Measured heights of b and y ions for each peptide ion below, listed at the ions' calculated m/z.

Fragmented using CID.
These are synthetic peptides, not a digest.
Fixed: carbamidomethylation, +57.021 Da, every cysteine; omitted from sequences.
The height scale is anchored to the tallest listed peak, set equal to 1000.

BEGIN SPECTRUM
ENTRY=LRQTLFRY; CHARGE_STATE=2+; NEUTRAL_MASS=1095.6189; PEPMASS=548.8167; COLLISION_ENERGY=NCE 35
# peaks
(182.08,406)[y1] (270.19,54)[b2] (338.18,54)[y2] (398.25,27)[b3] (458.28,1000)[b7++] (485.25,54)[y3] (492.27,406)[y7++] (499.30,54)[b4] (598.33,54)[y4] (612.38,108)[b5]
(699.38,81)[y5] (759.45,108)[b6] (827.44,135)[y6] (915.55,297)[b7]
END SPECTRUM

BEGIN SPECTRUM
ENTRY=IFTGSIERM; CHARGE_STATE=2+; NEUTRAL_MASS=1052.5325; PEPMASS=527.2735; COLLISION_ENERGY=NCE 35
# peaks
(261.16,350)[b2] (306.16,60)[y2] (318.16,10)[y5++] (362.21,120)[b3] (397.20,80)[y7++] (419.23,20)[b4] (435.20,160)[y3] (452.75,140)[b8++] (470.73,250)[y8++] (506.26,40)[b5]
(548.29,90)[y4] (619.34,40)[b6] (635.32,100)[y5] (692.34,260)[y6] (748.39,20)[b7] (793.39,1000)[y7] (904.49,90)[b8] (940.46,50)[y8]
END SPECTRUM

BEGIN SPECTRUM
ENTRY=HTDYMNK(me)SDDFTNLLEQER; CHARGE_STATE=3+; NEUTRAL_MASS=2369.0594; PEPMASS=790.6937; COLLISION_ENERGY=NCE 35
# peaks
(239.11,70)[b2] (259.11,10)[b4++] (304.16,50)[y2] (337.68,30)[y5++] (354.14,50)[b3] (432.22,180)[y3] (451.24,40)[y7++] (496.22,70)[b8++] (517.20,20)[b4] (553.73,320)[b9++]
(561.26,300)[y4] (575.30,70)[y9++] (611.25,390)[b10++] (632.81,60)[y10++] (648.24,60)[b5] (674.35,560)[y5] (684.78,160)[b11++] (690.33,60)[y11++] (733.84,180)[y12++] (735.30,140)[b12++]
(762.29,520)[b6] (787.43,10)[y6] (804.90,50)[y13++] (848.87,360)[b14++] (861.92,90)[y14++] (901.47,250)[y7] (904.40,50)[b7] (905.41,200)[b15++] (927.44,120)[y15++] (969.93,100)[b16++]
(991.43,70)[b8] (1002.52,270)[y8] (1008.97,720)[y16++] (1033.96,90)[b17++] (1066.48,1000)[y17++] (1098.48,140)[b18++] (1106.46,30)[b9] (1117.01,750)[y18++] (1149.59,610)[y9] (1221.48,30)[b10]
(1264.62,270)[y10] (1379.64,30)[y11] (1466.68,70)[y12]
END SPECTRUM

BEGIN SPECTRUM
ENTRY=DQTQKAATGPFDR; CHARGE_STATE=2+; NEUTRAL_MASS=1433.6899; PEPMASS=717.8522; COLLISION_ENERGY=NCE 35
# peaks
(244.09,82)[b2] (290.15,24)[y2] (345.14,71)[b3] (346.67,24)[y6++] (372.19,12)[b7++] (382.19,24)[y7++] (417.71,59)[y8++] (422.71,12)[b8++] (437.21,24)[y3] (451.22,24)[b9++]
(473.20,71)[b4] (481.76,47)[y9++] (499.75,47)[b10++] (534.27,177)[y4] (545.79,82)[y10++] (591.29,471)[y5] (596.31,376)[y11++] (601.29,82)[b5] (630.80,71)[b12++] (660.34,612)[y12++]
(672.33,235)[b6] (692.34,412)[y6] (743.37,106)[b7] (763.37,670)[y7] (834.41,1000)[y8] (844.42,94)[b8] (901.44,24)[b9] (962.51,459)[y9] (1090.56,165)[y10] (1191.61,94)[y11]
(1260.59,129)[b12]
END SPECTRUM